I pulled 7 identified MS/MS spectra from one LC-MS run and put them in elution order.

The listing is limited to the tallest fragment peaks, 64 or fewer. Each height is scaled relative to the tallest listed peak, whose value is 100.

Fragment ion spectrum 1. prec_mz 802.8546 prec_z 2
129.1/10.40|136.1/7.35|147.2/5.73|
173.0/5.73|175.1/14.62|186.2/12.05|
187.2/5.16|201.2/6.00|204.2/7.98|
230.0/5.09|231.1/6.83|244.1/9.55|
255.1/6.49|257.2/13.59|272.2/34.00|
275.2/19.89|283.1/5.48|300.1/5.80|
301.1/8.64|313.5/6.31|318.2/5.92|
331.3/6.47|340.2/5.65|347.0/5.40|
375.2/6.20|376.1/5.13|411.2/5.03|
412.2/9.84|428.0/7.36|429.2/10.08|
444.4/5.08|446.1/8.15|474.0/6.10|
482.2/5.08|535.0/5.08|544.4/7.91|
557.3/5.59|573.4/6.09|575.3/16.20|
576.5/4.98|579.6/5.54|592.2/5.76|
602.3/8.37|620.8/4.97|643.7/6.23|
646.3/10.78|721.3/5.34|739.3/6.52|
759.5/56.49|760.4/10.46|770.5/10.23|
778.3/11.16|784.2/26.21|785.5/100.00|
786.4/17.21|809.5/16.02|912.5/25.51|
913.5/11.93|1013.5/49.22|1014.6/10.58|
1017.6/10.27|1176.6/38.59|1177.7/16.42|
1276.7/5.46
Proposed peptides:
* GDAGQYTCYASNVAGK - 99%
Neutral mass: 1603.695 Da; Order not shown by the fragments: G1-D2, A10-V13
Marked peaks: y1-H2O (129.1), Y immonium (136.1), y1 (147.2), b2 (173.0), y2-H2O (186.2), y2 (204.2), b3 (244.1), y3-H2O (257.2), y3 (275.2), b4-H2O (283.1), b4 (301.1), b5-H2O (411.2), b5-NH3 (412.2), b5 (429.2), y6-H2O (557.3), b6-NH3 or y6 (575.3), b6 (592.2), y7 (646.3), b8-H2O (778.3), y8 (809.5), y9 (912.5), y9 M+1 (913.5), y10 (1013.5), y10 M+1 (1014.6), y11 (1176.6), y11 M+1 (1177.7)

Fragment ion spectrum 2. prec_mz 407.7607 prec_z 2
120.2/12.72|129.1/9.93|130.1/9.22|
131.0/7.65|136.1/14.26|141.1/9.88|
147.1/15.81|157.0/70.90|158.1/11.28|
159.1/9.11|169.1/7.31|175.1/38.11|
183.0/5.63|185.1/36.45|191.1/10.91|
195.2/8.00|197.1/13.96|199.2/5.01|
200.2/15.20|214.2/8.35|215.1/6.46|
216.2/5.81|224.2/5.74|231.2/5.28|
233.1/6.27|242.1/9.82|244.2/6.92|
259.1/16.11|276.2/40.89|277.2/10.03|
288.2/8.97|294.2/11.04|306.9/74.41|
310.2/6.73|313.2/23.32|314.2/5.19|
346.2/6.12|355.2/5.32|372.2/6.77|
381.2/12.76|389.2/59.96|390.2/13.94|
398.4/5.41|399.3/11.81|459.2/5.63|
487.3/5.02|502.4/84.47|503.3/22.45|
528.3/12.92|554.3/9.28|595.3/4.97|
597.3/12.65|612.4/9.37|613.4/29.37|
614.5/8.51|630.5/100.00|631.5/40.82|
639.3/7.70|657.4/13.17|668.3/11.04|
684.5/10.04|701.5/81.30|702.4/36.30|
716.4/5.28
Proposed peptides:
* LAQLITR - 90%
Neutral mass: 813.507 Da; Order not shown by the fragments: none
Marked peaks: a2 or y1-H2O (157.0), y1 (175.1), b2 (185.1), y2-NH3 (259.1), y2 (276.2), b3 (313.2), y3-NH3 (372.2), y3 (389.2), y3 M+1 (390.2), a4 (398.4), y4 (502.4), y4 M+1 (503.3), y5-H2O or a6 (612.4), y5-NH3 (613.4), y5-NH3 M+1 (614.5), y5 (630.5), y5 M+1 (631.5), y6 (701.5), y6 M+1 (702.4)

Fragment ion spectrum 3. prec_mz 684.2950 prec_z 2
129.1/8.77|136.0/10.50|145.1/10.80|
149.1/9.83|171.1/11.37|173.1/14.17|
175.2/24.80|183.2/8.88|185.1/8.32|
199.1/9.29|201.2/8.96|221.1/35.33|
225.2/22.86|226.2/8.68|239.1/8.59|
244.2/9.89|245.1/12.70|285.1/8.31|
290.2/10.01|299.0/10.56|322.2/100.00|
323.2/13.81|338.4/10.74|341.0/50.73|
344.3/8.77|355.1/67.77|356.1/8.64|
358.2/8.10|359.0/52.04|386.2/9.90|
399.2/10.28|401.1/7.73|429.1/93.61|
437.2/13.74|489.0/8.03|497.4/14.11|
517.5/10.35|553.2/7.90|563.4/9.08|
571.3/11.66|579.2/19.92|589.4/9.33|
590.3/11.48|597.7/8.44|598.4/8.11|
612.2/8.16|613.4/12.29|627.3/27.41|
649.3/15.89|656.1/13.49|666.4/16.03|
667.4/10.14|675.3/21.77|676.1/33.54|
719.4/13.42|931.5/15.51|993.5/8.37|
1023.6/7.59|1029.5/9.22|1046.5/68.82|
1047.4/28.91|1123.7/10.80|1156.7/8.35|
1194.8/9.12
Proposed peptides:
* RNGMMEPDDFR - 95%
Neutral mass: 1366.575 Da; Order not shown by the fragments: R1-M5, P7-D8
Marked peaks: a1 (129.1), y1 (175.2), y2 (322.2), y3 (437.2), b5 (590.3), y5 (649.3), prec-H2O(2+) (675.3), b6 (719.4), b8 (931.5), y8-NH3 (1023.6), b9-NH3 (1029.5), b9 (1046.5), b9 M+1 (1047.4)

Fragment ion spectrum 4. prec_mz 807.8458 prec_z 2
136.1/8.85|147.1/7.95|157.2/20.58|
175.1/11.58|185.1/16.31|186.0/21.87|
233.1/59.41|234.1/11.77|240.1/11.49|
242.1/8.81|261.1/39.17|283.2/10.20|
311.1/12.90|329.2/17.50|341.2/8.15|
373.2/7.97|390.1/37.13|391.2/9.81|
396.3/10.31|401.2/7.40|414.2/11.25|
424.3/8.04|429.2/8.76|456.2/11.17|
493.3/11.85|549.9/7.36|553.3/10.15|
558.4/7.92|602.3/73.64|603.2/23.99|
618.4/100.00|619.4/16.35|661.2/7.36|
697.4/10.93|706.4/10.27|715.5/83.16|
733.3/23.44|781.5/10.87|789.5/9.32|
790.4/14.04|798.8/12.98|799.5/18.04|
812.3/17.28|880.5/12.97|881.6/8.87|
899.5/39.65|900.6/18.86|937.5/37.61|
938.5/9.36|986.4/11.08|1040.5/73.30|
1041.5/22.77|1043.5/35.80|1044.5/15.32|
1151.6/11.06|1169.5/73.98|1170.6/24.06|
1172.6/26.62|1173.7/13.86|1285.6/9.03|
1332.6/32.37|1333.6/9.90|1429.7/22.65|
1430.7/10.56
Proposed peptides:
* ANPYECGFDPTSSAR - 99%
Neutral mass: 1613.677 Da; Order not shown by the fragments: A1-N2, P10-A14
Marked peaks: Y immonium (136.1), y1-H2O (157.2), y1 (175.1), b2 (186.0), b3 (283.2), b4-NH3 (429.2), b5-NH3 (558.4), y6 (618.4), y6 M+1 (619.4), b6-NH3 (661.2), y13-H2O(2+) (706.4), y13(2+) (715.5), y7 (733.3), prec-H2O(2+) (798.8), y8 (880.5), y8 M+1 (881.6), y9 (937.5), y9 M+1 (938.5), y10 (1040.5), y10 M+1 (1041.5), y11-H2O (1151.6), y11 (1169.5), y11 M+1 (1170.6), y12 (1332.6), y12 M+1 (1333.6), y13 (1429.7), y13 M+1 (1430.7)

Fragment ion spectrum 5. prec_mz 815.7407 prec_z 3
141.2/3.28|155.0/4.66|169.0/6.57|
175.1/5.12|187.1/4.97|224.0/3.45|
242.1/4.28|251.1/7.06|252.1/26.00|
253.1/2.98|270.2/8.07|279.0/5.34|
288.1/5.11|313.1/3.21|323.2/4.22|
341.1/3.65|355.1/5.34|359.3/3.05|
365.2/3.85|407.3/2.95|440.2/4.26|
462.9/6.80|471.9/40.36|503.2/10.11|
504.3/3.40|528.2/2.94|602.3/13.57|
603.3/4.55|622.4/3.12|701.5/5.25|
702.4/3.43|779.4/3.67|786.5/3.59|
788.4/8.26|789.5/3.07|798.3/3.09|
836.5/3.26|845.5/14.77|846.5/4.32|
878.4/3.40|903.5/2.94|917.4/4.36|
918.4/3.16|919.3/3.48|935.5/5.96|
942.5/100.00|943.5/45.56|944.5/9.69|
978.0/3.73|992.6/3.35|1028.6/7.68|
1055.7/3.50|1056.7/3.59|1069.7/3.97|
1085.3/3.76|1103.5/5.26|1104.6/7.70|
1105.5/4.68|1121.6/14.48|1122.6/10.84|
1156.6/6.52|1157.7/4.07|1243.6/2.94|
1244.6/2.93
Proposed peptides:
* ICAFNTEGVGEPATIPGSVVAQER - 99%
Neutral mass: 2444.200 Da; Order not shown by the fragments: I1-A3, F4-E7, P12-A13, A21-E23
Marked peaks: y1 (175.1), y4(2+) (252.1), b3-H2O (270.2), b3 (288.1), y9(2+) (471.9), y4 (503.2), y4 M+1 (504.3), y5 (602.3), y5 M+1 (603.3), y6 (701.5), b7 (779.4), y7 (788.4), y7 M+1 (789.5), b8 (836.5), y8 (845.5), y8 M+1 (846.5), b9-H2O (917.4), b9 (935.5), y9 (942.5), y9 M+1 (943.5), b10 (992.6), y10 (1055.7), b11-H2O (1103.5), b11-NH3 (1104.6), b11-NH3 M+1 (1105.5), b11 (1121.6), b11 M+1 (1122.6), y11 (1156.6), y11 M+1 (1157.7)

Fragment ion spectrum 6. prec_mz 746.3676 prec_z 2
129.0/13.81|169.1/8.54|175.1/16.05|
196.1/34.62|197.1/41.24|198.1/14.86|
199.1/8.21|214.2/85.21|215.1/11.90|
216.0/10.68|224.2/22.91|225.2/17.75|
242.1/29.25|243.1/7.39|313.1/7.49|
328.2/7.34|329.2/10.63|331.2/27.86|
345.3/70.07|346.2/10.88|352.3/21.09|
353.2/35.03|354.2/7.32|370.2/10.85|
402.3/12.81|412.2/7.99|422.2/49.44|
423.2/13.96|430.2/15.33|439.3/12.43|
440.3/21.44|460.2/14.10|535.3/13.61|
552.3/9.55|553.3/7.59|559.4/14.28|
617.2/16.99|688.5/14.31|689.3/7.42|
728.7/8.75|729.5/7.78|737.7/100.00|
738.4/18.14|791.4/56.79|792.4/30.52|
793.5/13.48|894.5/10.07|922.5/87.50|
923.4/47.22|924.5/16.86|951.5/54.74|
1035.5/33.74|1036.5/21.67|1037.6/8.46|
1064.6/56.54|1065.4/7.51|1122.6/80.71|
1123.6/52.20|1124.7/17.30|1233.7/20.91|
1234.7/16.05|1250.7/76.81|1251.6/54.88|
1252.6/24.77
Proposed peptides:
* QIQSLMCEVDGLR - 99%
Neutral mass: 1490.721 Da; Order not shown by the fragments: Q1-I2, G11-L12
Marked peaks: y1 (175.1), a2 (214.2), b2-H2O (224.2), b2 (242.1), y3-NH3 (328.2), y3 (345.3), b3-H2O (352.3), b3-NH3 (353.2), b3-NH3 M+1 (354.2), b3 (370.2), b4-H2O (439.3), b4-NH3 (440.3), y4 (460.2), b5-H2O (552.3), y5 (559.4), y6 (688.5), y6 M+1 (689.3), prec-H2O(2+) (737.7), y7 (791.4), y7 M+1 (792.4), y8 (922.5), y8 M+1 (923.4), y9 (1035.5), y9 M+1 (1036.5), y10 (1122.6), y10 M+1 (1123.6), y11-NH3 (1233.7), y11-NH3 M+1 (1234.7), y11 (1250.7), y11 M+1 (1251.6)

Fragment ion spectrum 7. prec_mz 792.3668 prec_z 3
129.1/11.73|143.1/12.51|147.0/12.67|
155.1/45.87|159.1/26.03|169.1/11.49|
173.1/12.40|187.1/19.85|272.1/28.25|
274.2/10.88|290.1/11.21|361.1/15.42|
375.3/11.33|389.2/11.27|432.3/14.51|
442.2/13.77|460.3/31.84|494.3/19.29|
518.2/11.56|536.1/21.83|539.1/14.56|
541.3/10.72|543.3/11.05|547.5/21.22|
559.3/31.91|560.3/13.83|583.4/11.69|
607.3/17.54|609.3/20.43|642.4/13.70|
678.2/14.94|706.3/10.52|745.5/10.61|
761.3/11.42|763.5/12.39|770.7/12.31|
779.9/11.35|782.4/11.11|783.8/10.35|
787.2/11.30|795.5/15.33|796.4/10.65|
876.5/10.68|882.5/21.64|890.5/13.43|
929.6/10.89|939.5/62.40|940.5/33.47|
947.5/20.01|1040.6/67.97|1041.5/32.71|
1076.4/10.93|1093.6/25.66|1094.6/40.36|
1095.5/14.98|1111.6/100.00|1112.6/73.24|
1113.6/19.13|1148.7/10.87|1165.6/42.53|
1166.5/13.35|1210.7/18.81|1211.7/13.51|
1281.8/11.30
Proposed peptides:
* VSCLGVTDDGM(+15.99)AVATGSWDSFLK - 99%
Neutral mass: 2374.079 Da; Order not shown by the fragments: V1-S2, L4-G5, T7-D9, S20-K23
Marked peaks: W immonium (159.1), b2-H2O (169.1), b2 (187.1), b3-H2O (272.1), b3 (290.1), a4 (375.3), a5 (432.3), b5-H2O (442.2), b5 (460.3), y4 (494.3), b6-H2O (541.3), b6 (559.3), b6 M+1 (560.3), b12(2+) (583.4), y5 (609.3), b7-H2O (642.4), y6 (795.5), y7 (882.5), b9 (890.5), y8 (939.5), y8 M+1 (940.5), b10 (947.5), y9 (1040.6), y9 M+1 (1041.5), y10-H2O (1093.6), b11 or y10-NH3 (1094.6), y10 (1111.6), y10 M+1 (1112.6), b12 (1165.6), b12 M+1 (1166.5), y11 (1210.7), y11 M+1 (1211.7), y12 (1281.8)

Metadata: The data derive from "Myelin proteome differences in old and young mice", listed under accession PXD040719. Material from Mus musculus was analysed. Experimental condition: strain: C57BL/6J; material: sciatic nerve myelin fraction (pooled nerves); extract: myelin isolated by sucrose gradient ultracentrifugation. The digest was prepared with trypsin. Instrument: Orbitrap Fusion Lumos, HCD. The fragment scans are low resolution (about ±0.5 m/z).